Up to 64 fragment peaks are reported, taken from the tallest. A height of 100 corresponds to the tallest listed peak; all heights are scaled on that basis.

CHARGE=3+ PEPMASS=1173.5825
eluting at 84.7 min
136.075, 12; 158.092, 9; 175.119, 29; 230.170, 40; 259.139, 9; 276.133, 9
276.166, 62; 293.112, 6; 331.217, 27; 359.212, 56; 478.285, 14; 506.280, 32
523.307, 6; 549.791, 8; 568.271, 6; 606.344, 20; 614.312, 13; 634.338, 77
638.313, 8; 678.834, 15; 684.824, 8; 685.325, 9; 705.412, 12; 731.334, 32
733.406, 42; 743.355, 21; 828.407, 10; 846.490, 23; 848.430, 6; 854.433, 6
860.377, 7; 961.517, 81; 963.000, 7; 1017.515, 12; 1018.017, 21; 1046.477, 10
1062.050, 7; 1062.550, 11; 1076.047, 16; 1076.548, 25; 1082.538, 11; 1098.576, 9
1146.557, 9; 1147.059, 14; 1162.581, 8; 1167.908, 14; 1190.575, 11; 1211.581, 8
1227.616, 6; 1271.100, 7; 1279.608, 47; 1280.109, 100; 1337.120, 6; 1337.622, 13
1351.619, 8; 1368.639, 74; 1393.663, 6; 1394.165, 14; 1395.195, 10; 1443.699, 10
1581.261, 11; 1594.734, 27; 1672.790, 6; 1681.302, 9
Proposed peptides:
1. [TMT6plex]-EFQVLDHEEELGIRPEPPQSVEYYETR (firm)
Molecular formula: C154[13C]4H237N38[15N]O52 | Cleavages seen: 19 of 26 | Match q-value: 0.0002 | Species: Drosophila melanogaster | Observed mass: 3517.726 Da
Marked peaks: 136.075 [immonium Y]; 158.092 [y1-NH3]; 175.119 [y1]; 230.170 [whole tag]; 259.139 [y2-NH3]; 276.133 [internal FQ]; 276.166 [y2]; 293.112 [internal EY]; 331.217 [a1]; 359.212 [b1]; 478.285 [a2]; 506.280 [b2]; 549.791 [b7++]; 568.271 [y4]; 606.344 [a3]; 614.312 [b8++]; 634.338 [b3]; 638.313 [internal PPQSVE]; 678.834 [b9++]; 684.824 [y11++]; 685.325 [y11++ M+1]; 705.412 [a4]; 731.334 [y5]; 733.406 [b4]; 743.355 [b10++]; 828.407 [b12++]; 846.490 [b5]; 860.377 [y6]; 961.517 [b6]; 963.000 [b14++]; 1017.515 [y17++]; 1018.017 [y17++ M+1]; 1046.477 [y8]; 1076.047 [b16++]; 1076.548 [b16++ M+1]; 1098.576 [b7]; 1146.557 [y19++]; 1147.059 [y19++ M+1]; 1167.908 [parent-NH3+++]; 1227.616 [b8]; 1271.100 [y21-NH3++]; 1279.608 [y21++]; 1280.109 [y21++ M+1]; 1337.120 [y22++]; 1337.622 [y22++ M+1]; 1351.619 [y11-NH3]; 1368.639 [y11]; 1393.663 [y23++]; 1394.165 [y23++ M+1]; 1594.734 [y13]

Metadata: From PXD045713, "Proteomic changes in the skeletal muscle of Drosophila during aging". Organism(s): Drosophila melanogaster. The sample: run type: fraction series; strain: w1118; material: thorax (skeletal muscle), male; mixed conditions: age 1 week and 8 weeks; fraction: 1. Peptides were produced with trypsin as the protease. Instrument: Orbitrap Fusion; fragmentation: HCD.